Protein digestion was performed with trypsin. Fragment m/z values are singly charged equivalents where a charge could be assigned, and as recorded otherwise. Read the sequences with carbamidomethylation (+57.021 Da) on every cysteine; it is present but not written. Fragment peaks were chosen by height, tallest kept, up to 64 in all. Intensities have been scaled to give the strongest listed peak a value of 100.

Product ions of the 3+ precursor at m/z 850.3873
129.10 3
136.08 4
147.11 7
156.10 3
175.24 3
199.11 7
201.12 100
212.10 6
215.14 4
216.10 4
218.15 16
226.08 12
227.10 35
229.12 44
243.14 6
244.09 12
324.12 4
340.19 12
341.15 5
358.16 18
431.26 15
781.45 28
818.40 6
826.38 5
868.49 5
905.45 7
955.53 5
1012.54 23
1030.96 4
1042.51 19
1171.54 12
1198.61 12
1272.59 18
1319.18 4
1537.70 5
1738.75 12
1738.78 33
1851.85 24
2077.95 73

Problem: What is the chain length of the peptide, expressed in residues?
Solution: A total of 22 residues.

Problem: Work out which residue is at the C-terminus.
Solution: Residue: lysine (K).

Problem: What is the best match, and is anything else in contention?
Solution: DIENPEISDTYTEHSCQVNVAK (prob. 99%)

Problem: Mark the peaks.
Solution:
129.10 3 y1-18
136.08 4 imm(Y)
147.11 7 y1
156.10 3 ?
175.24 3 ?
199.11 7 int(PE-28)
201.12 100 a2
212.10 6 int(NP)
215.14 4 int(IE-28)
216.10 4 int(EN-28)
218.15 16 y2
226.08 12 int(EN-18)
227.10 35 int(PE)
229.12 44 b2
243.14 6 int(IE)
244.09 12 int(EN)
324.12 4 ?
340.19 12 int(PEI)
341.15 5 int(ENP)
358.16 18 b3
431.26 15 y4
781.45 28 ?
818.40 6 ?
826.38 5 y14^2
868.49 5 ?
905.45 7 y8
955.53 5 ?
1012.54 23 ?
1030.96 4 y18-17^2
1042.51 19 y9
1171.54 12 y10
1198.61 12 ?
1272.59 18 y11
1319.18 4 ?
1537.70 5 ?
1738.75 12 ?
1738.78 33 y15
1851.85 24 y16
2077.95 73 y18

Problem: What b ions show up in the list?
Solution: b2 and b3.